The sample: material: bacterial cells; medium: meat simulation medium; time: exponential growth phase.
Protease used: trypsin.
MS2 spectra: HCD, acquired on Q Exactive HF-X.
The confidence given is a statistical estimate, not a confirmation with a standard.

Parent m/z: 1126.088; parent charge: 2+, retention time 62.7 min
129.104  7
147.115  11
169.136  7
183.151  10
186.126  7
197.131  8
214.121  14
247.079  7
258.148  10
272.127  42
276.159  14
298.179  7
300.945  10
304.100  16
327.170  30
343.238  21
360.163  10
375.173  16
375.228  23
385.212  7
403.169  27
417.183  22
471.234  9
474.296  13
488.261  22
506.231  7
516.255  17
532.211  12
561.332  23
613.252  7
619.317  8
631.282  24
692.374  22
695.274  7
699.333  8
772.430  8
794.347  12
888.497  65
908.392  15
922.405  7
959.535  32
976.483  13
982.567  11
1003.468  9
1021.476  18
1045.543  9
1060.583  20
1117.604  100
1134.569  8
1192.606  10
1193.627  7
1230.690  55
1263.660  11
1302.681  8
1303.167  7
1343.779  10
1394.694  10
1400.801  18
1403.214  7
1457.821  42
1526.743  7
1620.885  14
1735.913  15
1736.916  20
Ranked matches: {"VGDMIDYGGLLGTAPVMSVVEK": "secure"}
Modified residues: none
Calculated mass: 2250.1276 Da
Backbone bonds with an ion: 18 of 21
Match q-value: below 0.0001
Source protein: UPF0210 protein KII88_06335 (KII88_06335, A0AB35FZI2)
Species: Leuconostoc gelidum
Precursor neutral mass: 2250.161 Da
Residues whose order the peaks leave open: V1-D3, P15-V16
Peak identities:
1117.604,y11
888.497,y8
1230.690,y12
1457.821,y15
272.127,b3
959.535,y9
327.170,int GTAP
403.169,b4
631.282,b6
561.332,y5
375.228,y3
488.261,a5
692.374,y6
417.183,int GDMI
1060.583,y10
1736.916,y17 13C
1021.476,b10
1400.801,y14
516.255,b5
304.100,int GDM
375.173,a4
1735.913,y17
908.392,b9
276.159,y2
1620.885,y16
474.296,y4
794.347,b7
147.115,y1
360.163,int DMI
1343.779,y13
258.148,y2-H2O
1003.468,b10-H2O
197.131,int PV
1134.569,b11
129.104,a2
247.079,int DM
169.136,int PV-CO